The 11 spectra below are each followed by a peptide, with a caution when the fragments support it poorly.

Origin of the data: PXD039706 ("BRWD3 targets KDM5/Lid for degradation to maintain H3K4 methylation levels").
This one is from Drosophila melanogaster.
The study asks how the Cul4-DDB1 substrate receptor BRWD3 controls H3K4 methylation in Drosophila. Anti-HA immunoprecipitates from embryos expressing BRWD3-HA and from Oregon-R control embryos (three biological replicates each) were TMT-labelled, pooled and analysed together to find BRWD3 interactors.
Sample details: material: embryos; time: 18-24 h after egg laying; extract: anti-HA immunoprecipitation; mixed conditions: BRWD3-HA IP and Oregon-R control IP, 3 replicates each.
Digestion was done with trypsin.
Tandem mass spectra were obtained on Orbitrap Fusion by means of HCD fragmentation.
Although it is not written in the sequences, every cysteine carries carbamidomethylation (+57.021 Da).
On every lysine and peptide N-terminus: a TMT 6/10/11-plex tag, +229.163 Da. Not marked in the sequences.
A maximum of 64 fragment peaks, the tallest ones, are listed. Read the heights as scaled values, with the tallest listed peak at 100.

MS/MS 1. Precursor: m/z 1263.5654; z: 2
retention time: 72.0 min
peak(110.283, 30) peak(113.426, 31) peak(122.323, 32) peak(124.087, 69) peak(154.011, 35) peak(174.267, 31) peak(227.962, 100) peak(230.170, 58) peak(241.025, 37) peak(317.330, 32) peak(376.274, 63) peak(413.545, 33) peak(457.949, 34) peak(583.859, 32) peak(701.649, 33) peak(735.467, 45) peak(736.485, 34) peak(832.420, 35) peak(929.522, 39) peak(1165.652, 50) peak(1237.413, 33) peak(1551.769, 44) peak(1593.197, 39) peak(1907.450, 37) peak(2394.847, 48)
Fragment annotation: -
Rank 1: no peptide assigned

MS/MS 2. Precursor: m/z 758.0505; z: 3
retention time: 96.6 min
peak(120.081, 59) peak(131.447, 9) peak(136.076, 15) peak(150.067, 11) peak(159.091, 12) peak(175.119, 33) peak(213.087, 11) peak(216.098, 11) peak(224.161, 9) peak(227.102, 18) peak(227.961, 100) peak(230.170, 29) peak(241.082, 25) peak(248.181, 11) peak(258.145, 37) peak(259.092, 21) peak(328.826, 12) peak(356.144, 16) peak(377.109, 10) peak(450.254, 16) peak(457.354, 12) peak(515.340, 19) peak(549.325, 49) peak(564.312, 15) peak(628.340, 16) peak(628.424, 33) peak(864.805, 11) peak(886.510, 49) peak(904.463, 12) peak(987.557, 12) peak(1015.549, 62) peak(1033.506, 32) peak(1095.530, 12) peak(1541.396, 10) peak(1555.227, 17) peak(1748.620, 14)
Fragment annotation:
175.119,y1
564.312,y4
450.254,b2
549.325,b3
904.463,b6
1033.506,b7
356.144,int(PEE)
120.081,immonium F
136.076,immonium Y
230.170,intact tag
Rank 1: YGVPEEEIFQTADLFER
Chance of being right: 85%
Other contenders: something else [15%]
Monoisotopic mass: 2271.1262 Da | Precursor mass error: +1.5 ppm | Order not shown by the fragments: Y1-G2, P4-E6, I8-D13, L14-E16

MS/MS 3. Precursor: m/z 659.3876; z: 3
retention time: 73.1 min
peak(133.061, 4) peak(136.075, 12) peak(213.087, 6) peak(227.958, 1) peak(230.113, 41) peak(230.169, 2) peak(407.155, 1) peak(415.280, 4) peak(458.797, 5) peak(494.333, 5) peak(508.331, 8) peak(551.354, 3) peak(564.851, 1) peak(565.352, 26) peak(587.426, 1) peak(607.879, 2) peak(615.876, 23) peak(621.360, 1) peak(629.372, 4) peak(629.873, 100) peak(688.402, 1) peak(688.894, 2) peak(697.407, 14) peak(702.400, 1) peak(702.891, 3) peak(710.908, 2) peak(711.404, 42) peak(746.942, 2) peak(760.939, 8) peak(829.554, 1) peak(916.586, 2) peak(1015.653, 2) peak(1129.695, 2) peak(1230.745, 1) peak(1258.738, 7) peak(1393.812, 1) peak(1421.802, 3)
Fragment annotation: -
Rank 1: not identified

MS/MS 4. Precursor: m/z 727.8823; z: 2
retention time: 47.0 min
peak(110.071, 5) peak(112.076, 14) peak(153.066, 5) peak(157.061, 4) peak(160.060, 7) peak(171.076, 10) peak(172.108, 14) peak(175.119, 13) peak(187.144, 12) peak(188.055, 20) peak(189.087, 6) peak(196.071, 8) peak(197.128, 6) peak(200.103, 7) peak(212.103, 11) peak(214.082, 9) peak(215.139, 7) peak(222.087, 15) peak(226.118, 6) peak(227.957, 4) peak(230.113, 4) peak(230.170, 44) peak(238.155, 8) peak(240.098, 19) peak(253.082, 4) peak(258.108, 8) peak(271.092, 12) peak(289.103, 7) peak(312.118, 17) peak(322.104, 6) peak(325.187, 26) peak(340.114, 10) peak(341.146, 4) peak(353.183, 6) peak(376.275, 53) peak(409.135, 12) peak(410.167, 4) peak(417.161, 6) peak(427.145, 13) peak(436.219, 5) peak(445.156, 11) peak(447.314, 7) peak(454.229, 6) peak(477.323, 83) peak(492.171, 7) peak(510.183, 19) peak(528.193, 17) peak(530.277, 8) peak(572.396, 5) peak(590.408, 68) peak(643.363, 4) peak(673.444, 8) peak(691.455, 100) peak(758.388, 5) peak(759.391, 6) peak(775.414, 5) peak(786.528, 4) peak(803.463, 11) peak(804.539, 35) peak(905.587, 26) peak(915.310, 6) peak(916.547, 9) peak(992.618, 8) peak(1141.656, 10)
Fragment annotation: -
Rank 1: unassigned

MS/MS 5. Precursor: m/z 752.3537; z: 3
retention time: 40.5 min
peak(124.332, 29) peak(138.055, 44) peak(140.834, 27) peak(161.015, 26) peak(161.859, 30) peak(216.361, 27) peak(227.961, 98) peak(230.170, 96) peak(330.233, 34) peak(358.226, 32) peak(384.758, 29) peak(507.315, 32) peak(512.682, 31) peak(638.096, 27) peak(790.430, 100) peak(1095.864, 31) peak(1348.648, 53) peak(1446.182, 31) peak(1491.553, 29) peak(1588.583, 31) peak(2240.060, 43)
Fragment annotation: -
Rank 1: none found

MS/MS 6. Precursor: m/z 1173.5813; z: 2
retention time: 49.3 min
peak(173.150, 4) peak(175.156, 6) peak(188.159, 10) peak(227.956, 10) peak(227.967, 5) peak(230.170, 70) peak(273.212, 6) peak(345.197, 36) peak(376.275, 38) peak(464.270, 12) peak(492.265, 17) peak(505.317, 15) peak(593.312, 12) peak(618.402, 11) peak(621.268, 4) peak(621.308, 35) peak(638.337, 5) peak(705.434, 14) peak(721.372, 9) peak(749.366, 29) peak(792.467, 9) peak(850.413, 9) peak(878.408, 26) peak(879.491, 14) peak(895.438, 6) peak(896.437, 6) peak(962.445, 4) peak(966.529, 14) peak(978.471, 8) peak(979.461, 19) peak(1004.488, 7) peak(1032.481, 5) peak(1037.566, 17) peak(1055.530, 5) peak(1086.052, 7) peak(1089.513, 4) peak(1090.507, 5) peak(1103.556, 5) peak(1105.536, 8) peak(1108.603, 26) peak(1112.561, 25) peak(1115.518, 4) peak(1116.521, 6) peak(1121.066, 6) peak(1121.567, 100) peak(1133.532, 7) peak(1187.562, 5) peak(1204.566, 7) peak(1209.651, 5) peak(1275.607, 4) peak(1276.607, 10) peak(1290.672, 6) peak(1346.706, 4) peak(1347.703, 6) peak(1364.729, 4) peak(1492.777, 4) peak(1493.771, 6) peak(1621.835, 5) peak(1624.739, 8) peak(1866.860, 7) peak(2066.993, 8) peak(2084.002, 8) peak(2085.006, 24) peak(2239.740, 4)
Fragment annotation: -
Rank 1: no peptide assigned

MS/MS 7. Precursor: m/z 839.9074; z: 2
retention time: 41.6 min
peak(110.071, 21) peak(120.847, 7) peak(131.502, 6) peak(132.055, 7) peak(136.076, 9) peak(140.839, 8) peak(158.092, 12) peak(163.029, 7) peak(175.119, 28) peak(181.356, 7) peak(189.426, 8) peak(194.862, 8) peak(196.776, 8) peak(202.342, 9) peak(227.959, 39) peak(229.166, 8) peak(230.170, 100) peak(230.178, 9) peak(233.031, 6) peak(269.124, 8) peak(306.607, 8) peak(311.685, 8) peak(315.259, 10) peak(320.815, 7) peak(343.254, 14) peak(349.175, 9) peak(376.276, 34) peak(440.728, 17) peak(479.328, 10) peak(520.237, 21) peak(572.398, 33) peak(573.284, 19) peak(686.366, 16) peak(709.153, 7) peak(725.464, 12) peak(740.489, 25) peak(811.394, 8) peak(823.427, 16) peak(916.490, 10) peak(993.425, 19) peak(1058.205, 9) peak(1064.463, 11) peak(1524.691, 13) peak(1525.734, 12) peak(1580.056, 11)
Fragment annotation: -
Rank 1: none found

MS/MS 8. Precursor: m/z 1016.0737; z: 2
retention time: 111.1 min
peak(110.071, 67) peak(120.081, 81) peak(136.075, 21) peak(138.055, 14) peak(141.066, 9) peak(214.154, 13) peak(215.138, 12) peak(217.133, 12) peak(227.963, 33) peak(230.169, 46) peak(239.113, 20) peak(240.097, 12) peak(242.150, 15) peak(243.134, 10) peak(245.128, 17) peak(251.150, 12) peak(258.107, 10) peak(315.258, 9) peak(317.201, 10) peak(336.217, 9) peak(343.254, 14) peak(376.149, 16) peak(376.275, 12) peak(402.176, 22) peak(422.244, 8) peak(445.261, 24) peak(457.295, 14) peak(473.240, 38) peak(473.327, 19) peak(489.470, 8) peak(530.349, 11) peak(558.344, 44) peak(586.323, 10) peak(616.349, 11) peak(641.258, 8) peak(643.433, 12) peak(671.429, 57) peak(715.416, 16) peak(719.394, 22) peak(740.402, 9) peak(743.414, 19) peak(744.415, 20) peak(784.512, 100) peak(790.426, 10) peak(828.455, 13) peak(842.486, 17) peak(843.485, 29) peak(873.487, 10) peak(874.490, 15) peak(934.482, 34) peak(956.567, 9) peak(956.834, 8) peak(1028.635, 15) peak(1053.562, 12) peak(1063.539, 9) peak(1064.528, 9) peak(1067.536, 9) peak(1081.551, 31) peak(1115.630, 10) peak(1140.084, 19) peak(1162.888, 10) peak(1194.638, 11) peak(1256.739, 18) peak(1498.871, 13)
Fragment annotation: -
Rank 1: unidentified

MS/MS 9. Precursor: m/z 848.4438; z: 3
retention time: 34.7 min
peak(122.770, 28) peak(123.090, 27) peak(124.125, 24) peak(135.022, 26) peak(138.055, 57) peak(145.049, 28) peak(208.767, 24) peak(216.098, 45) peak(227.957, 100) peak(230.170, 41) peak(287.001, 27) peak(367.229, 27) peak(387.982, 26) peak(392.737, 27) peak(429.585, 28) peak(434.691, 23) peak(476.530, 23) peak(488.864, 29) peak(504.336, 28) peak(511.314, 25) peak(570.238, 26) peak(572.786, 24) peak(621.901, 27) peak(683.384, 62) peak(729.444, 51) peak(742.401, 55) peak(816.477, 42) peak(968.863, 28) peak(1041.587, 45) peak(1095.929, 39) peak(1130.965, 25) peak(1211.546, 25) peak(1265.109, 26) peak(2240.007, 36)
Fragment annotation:
504.336,y2
729.444,y4
816.477,y5
1041.587,y7
742.401,b4
230.170,intact tag
Rank 1: QQQQSQSQTQTPQSPQQK
Chance of being right: 90%
Other contenders: nothing close
Monoisotopic mass: 2542.3141 Da | Precursor mass error: -1.8 ppm | Order not shown by the fragments: Q1-Q4, S5-T11, P12-Q13, P15-Q16, Q17-K18

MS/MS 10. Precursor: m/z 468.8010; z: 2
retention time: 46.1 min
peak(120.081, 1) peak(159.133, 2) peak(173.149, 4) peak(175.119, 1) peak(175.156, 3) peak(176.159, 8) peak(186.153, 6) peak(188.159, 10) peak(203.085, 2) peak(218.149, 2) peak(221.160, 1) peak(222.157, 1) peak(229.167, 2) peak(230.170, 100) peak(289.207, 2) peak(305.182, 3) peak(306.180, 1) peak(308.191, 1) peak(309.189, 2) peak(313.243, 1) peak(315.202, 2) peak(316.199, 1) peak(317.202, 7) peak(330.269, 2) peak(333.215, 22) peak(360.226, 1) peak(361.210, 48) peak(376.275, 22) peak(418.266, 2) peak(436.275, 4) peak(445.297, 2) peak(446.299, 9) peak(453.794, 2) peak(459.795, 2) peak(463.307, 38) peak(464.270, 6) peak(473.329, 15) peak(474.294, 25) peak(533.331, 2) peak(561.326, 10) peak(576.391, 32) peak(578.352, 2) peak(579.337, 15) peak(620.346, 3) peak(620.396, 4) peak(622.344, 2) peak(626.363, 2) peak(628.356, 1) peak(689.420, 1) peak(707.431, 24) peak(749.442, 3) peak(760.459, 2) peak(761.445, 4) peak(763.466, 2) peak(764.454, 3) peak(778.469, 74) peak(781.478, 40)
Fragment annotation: -
Rank 1: unidentified

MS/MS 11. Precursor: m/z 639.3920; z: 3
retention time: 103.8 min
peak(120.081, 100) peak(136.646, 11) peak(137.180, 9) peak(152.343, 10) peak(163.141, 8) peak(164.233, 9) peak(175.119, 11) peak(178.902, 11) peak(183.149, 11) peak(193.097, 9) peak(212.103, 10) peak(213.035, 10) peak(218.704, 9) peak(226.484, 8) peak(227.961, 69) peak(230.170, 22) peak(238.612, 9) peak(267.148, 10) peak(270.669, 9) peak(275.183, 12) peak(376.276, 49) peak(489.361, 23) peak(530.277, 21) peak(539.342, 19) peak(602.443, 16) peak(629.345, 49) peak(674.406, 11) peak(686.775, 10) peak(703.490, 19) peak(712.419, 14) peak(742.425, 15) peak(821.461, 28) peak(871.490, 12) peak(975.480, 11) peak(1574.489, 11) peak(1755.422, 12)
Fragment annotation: -
Rank 1: no confident match